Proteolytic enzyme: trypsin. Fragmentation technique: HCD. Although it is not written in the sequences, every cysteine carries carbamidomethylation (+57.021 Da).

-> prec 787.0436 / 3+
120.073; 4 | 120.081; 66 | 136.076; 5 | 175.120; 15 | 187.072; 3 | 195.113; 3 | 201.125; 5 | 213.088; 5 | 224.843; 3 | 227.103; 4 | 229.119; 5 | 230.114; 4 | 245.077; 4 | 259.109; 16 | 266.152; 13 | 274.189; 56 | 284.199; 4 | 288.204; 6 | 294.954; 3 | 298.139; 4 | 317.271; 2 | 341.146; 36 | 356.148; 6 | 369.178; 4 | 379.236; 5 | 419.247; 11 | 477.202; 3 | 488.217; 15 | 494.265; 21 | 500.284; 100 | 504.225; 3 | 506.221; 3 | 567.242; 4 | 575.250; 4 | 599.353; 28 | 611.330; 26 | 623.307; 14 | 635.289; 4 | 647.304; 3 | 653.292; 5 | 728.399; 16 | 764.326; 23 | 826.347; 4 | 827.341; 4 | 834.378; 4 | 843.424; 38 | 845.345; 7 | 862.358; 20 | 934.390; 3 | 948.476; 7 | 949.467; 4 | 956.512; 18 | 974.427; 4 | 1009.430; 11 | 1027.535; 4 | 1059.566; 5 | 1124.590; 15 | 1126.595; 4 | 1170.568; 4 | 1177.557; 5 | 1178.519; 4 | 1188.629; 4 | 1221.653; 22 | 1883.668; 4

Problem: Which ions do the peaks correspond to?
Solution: imm F 120.08 | y1 175.12 | int GE 187.07 | int PP 195.11 | int LD-CO 201.13 | int PD 213.09 | int EP 227.10 | int LD 229.12 | int DE 245.08 | b2-H2O 259.11 | int PPA 266.15 | y2 274.19 | int PDQ 341.15 | int PPAL 379.24 | int FPDQ 488.22 | int PPALD 494.27 | y4 500.28 | int PDQFS 575.25 | y5 599.35 | y11^2+ 611.33 | int PPALDE 623.31 | y6 728.40 | b6 764.33 | y7 843.42 | b8-H2O 934.39 | y8 956.51 | b9 1009.43 | y10 1124.59 | y11 1221.65

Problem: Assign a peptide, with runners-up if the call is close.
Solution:
- [Acetyl]-SFPDQFSTGEPPALDEVPEVR	99%

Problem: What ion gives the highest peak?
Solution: Ion y4 is the peak at m/z 500.284: the last 4 residues (PEVR), charge 1+.

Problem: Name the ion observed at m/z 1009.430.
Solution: At m/z 1009.430 the ion is b9, which denotes the first 9 residues (SFPDQFSTG), charge 1+.